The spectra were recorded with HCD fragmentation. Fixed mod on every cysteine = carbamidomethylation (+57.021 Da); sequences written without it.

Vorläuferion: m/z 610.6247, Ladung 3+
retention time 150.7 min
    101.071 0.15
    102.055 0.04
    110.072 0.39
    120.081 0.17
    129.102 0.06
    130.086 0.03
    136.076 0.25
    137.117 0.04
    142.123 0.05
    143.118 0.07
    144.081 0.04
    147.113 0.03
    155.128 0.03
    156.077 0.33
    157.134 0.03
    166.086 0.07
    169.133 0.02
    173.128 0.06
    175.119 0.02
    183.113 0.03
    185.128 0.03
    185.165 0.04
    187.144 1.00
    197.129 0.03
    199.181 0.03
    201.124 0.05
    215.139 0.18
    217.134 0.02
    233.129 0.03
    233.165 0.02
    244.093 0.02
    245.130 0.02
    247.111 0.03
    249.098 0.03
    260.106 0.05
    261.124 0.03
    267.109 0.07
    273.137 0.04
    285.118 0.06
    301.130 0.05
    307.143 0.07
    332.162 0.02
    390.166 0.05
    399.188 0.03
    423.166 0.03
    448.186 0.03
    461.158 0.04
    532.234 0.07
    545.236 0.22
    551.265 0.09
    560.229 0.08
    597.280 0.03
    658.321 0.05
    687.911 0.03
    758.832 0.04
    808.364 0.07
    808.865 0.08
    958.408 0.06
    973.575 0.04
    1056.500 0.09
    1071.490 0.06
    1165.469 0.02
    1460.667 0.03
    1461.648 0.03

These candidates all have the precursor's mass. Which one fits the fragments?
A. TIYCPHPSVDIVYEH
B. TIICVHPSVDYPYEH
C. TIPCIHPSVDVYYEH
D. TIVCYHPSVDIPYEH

Answer: D

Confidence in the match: 0.99
Peak annotations: y1 = 156.08, y2 = 285.12, y3 = 448.19, y4 = 545.24, y5 = 658.32, y9 = 1056.50, y10(2+) = 597.28, y12(2+) = 758.83, y13(2+) = 808.36, b2 = 215.14, y2-H2O = 267.11, b2-H2O = 197.13, a2 = 187.14, internal PY-CO = 233.13, internal VC = 260.11, internal PY = 261.12, internal YH-CO = 273.14, internal YH = 301.13, internal PYE = 390.17, internal PSVD = 399.19, internal CYH = 461.16, internal VCYH = 560.23, immonium E = 102.06, immonium H = 110.07, immonium Y = 136.08, y13(2+) 13C = 808.87